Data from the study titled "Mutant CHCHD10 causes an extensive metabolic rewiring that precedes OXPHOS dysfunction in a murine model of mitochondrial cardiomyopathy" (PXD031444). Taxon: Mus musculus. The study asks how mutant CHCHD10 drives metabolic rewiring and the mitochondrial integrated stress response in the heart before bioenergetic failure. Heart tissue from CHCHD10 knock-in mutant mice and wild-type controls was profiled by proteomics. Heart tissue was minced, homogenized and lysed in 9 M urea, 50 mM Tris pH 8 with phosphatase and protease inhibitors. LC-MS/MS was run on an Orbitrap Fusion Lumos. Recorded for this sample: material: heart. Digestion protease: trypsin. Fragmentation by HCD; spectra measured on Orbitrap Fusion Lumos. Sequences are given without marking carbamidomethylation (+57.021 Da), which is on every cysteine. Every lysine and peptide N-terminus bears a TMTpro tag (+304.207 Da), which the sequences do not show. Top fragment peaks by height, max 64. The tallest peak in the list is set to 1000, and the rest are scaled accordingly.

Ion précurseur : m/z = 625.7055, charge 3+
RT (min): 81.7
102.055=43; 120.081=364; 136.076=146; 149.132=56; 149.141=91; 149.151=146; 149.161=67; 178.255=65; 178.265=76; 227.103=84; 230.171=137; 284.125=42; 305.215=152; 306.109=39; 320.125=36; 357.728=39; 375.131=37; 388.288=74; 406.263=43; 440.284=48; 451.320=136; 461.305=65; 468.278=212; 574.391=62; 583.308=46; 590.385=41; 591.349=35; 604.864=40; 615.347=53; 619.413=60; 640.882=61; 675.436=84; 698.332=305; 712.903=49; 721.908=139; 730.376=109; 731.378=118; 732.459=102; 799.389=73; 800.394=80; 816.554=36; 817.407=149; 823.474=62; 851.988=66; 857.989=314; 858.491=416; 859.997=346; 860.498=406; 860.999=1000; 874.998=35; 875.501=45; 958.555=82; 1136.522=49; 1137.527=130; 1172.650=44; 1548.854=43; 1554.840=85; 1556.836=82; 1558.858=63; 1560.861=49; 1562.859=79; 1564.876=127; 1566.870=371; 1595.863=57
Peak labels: no assignments
Likeliest peptide: no confident match